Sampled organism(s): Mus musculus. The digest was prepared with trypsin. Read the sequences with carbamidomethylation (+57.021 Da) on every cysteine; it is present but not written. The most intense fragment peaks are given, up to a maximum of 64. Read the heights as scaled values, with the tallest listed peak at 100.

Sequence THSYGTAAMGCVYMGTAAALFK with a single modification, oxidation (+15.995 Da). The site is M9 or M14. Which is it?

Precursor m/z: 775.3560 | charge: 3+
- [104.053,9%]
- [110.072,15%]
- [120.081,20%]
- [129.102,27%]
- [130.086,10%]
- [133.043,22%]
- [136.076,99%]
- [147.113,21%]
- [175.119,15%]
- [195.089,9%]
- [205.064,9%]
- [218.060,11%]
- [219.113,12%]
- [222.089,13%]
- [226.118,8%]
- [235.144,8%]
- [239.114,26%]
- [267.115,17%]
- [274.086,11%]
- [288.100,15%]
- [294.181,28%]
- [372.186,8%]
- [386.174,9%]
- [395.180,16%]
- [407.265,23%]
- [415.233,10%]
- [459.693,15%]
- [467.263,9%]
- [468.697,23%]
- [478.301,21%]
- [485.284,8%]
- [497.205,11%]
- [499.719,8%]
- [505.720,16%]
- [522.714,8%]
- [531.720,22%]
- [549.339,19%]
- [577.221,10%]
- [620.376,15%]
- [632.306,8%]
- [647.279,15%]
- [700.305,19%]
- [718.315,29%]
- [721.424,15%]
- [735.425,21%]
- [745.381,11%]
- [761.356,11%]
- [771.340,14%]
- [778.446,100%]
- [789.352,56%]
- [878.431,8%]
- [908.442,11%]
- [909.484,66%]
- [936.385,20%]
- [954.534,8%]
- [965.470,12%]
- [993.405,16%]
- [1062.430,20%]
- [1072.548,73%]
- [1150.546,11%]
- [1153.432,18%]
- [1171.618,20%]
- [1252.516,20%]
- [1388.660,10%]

The location is M9: THSYGTAAM[Oxidation]GCVYMGTAAALFK. The assignment to M9 agrees with b9 2+ at 468.697, y9 at 909.484 and y10 at 1072.548, while the assignment to M14 does not.

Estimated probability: 99%
Peaks accounted for:
* 778.446 = y8
* 136.076 = immonium Y
* 1072.548 = y10
* 909.484 = y9
* 789.352 = b8
* 718.315 = b7
* 294.181 = y2
* 129.102 = y1-H2O
* 239.114 = b2
* 407.265 = y3
* 468.697 = b9 2+
* 133.043 = immonium C(cam)
* 147.113 = y1
* 478.301 = y4
* 1171.618 = y11
* 936.385 = b9
* 120.081 = immonium F
* 1252.516 = b12
* 549.339 = y5
* 700.305 = b7-H2O
* 1153.432 = b11
* 395.180 = b8 2+
* 993.405 = b10
* 110.072 = immonium H
* 620.376 = y6
* 459.693 = b9-H2O 2+
* 647.279 = b6
* 721.424 = y7
* 771.340 = b8-H2O
* 497.205 = b10 2+
* 761.356 = a8
* 218.060 = internal GC
* 1388.660 = y13
* 577.221 = b11 2+
* 130.086 = y1-NH3
* 104.053 = immonium M
* 205.064 = internal M[Oxidation]G
* 386.174 = b8-H2O 2+